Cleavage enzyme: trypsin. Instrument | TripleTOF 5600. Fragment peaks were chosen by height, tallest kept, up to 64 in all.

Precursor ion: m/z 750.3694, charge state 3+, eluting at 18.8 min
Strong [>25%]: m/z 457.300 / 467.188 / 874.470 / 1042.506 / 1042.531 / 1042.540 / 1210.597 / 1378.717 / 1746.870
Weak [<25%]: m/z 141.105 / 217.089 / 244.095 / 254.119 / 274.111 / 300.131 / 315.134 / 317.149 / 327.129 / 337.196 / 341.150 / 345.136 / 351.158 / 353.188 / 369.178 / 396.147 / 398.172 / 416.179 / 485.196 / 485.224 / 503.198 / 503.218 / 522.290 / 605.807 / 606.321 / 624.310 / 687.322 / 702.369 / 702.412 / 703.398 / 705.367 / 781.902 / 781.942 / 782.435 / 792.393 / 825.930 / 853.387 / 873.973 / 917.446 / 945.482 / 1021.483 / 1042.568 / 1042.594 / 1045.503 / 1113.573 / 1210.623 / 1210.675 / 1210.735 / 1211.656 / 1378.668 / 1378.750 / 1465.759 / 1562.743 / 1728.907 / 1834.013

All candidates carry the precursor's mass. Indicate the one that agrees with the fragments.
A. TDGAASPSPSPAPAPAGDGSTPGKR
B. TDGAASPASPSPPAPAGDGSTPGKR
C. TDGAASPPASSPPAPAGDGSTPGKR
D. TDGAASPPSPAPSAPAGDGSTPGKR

A fits best. The matched b and y ions number 20 for A, 16 for B, 16 for C and 15 for D.

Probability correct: 0.99
Assigned peaks: 217.09 [b2], 244.10 [internal DGA], 274.11 [b3], 315.13 [internal DGAA], 317.15 [a4], 327.13 [b4-H2O], 341.15 [internal PAGD], 345.14 [b4], 353.19 [internal PSPA], 369.18 [internal SPSP], 398.17 [b5-H2O], 416.18 [b5], 457.30 [y4], 485.20 [b6-H2O], 503.22 [b6], 605.81 [y13²⁺], 687.32 [b8], 702.37 [y7], 781.90 [y17²⁺], 853.39 [b10-H2O], 873.97 [y19²⁺], 874.47 [y9], 917.45 [y20²⁺], 945.48 [y10], 1021.48 [b12-H2O], 1042.53 [y11], 1113.57 [y12], 1210.62 [y13], 1378.72 [y15], 1465.76 [y16], 1562.74 [y17], 1728.91 [y19-H2O], 1746.87 [y19]